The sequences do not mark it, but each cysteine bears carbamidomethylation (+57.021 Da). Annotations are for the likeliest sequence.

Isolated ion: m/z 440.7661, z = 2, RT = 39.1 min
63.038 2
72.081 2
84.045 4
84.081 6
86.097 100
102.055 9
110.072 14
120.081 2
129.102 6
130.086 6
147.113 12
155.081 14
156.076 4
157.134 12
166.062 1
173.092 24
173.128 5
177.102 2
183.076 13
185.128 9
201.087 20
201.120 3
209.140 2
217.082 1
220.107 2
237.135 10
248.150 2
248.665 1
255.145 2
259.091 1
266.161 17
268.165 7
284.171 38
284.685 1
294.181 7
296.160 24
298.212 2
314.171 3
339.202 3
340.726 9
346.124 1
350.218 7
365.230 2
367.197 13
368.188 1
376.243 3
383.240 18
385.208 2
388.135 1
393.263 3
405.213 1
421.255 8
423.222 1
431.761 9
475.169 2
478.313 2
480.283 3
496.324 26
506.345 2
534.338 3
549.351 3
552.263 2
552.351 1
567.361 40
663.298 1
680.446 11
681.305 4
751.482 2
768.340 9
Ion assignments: 147.113: y1 | 284.171: y2 | 383.240: y3 | 496.324: y4 | 248.665: y4^2+ | 567.361: y5 | 680.446: y6 | 340.726: y6^2+ | 751.482: y7 | 376.243: y7^2+ | 201.087: b2 | 314.171: b3 | 385.208: b4 | 129.102: y1-H2O | 130.086: y1-NH3 | 266.161: y2-H2O | 365.230: y3-H2O | 478.313: y4-H2O | 183.076: b2-H2O | 296.160: b3-H2O | 367.197: b4-H2O | 480.283: b5-H2O | 102.055: a1 | 173.092: a2 | 431.761: parent-H2O^2+ | 157.134: internal AL-CO | 185.128: internal AL | 209.140: internal VH-CO | 237.135: internal VH | 298.212: internal LAL | 350.218: internal LVH | 421.255: internal ALVH | 72.081: imm V | 84.045: imm E-H2O | 84.081: imm K-NH3 | 86.097: imm L/I | 110.072: imm H
Rank 1: EALALVHK
Estimated confidence: high, 99%
Chemical formula: C40H69N11O11; Theoretical neutral mass: 879.5178 Da; Precursor error: -0.2 ppm; From protein: Putative RagB/SusD domain protein (PBR_0605, D8DZJ9)
Another precursor seems to contribute: LSEEEFK (2+, m/z 441.22): 294.181: y2 | 423.222: y3 | 552.263: y4 | 681.305: y5 | 768.340: y6

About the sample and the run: Source organism: Segatella baroniae B14. Digested with trypsin. Run on Q Exactive HF, fragmented with HCD.